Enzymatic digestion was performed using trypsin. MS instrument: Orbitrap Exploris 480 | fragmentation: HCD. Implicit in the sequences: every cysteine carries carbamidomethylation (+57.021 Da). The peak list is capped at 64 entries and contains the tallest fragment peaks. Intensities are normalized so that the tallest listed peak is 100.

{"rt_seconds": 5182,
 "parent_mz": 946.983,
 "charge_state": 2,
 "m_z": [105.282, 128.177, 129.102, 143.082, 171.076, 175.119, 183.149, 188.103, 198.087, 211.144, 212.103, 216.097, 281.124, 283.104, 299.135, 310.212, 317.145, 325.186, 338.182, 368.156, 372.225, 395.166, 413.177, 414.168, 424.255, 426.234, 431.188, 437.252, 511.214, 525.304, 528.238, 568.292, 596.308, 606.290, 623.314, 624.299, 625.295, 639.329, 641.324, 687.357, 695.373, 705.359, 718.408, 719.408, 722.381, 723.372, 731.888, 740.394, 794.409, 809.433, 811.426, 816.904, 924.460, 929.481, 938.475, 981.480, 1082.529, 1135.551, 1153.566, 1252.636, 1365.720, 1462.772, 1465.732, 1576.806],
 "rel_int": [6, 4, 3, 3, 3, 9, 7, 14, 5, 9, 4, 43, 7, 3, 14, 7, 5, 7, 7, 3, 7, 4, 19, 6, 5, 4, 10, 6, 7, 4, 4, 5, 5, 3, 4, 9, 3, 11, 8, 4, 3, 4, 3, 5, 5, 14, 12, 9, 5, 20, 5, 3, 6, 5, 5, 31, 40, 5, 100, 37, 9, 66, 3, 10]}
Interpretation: NTTNPLVATGDGIAMVYR, 0.99
Mods: none
Elemental formula: C81H133N23O27S
Monoisotopic mass: 1891.9462 Da
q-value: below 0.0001
Measured neutral mass: 1891.951 Da
Order taken from the database: N1-T2, G12-I13
Ion assignments:
| m/z | ion |
|---|---|
| 175.119 | y1+ |
| 338.182 | y2+ |
| 437.252 | y3+ |
| 568.292 | y4+ |
| 639.329 | y5+ |
| 809.433 | y7+ |
| 924.460 | y8+ |
| 981.480 | y9+ |
| 1082.529 | y10+ |
| 1153.566 | y11+ |
| 1252.636 | y12+ |
| 1365.720 | y13+ |
| 1462.772 | y14+ |
| 731.888 | y14++ |
| 1576.806 | y15+ |
| 216.097 | b2+ |
| 317.145 | b3+ |
| 431.188 | b4+ |
| 528.238 | b5+ |
| 641.324 | b6+ |
| 740.394 | b7+ |
| 811.426 | b8+ |
| 1135.551 | y11-H2O+ |
| 198.087 | b2-H2O+ |
| 299.135 | b3-H2O+ |
| 413.177 | b4-H2O+ |
| 511.214 | b5-NH3+ |
| 623.314 | b6-H2O+ |
| 624.299 | b6-NH3+ |
| 722.381 | b7-H2O+ |
| 723.372 | b7-NH3+ |
| 794.409 | b8-NH3+ |
| 188.103 | a2+ |
| 938.475 | parent-NH3++ |
| 183.149 | internal PL-CO |
| 211.144 | internal PL |
| 212.103 | internal NP |
| 310.212 | internal PLV |
| 325.186 | internal NPL |
| 424.255 | internal NPLV |
| 426.234 | internal TNPL |